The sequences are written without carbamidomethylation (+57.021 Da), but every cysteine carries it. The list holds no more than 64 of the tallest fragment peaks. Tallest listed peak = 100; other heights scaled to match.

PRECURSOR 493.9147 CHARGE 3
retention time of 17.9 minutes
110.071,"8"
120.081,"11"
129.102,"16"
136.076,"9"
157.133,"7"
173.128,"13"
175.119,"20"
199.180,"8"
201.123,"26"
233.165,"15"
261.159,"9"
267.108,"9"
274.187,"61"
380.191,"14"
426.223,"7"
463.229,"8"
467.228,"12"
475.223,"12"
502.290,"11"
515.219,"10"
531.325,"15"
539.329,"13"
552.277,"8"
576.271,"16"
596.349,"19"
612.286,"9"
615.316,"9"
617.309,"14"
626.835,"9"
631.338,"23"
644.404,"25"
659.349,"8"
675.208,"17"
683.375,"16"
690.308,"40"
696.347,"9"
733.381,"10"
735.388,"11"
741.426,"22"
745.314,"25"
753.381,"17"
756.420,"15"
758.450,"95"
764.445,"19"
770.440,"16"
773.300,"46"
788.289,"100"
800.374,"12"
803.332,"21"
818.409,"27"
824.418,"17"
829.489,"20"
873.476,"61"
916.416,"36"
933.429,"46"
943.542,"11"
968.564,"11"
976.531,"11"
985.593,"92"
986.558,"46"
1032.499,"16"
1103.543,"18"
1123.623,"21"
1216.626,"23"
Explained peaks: 696.347 [y6]; 753.381 [y7]; 824.418 [y8]; 463.229 [y9 2+]; 129.102 [y1-H2O]; 110.071 [Imm-H]; 120.081 [Imm-F]
Top hit: [Formyl]-VLQADTAGGHAFHK
How sure: 35%
Competing matches: none of these (prob. 65%)
Measured neutral mass: 1478.722 Da

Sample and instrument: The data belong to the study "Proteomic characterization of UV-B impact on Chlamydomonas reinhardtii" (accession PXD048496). Species sampled: Chlamydomonas reinhardtii. Sample conditions: material: cells, membrane-enriched pellet; treatment: UV-B; time: 16 h; medium: High Salt Medium. Protease: trypsin. Instrument used: Q Exactive HF.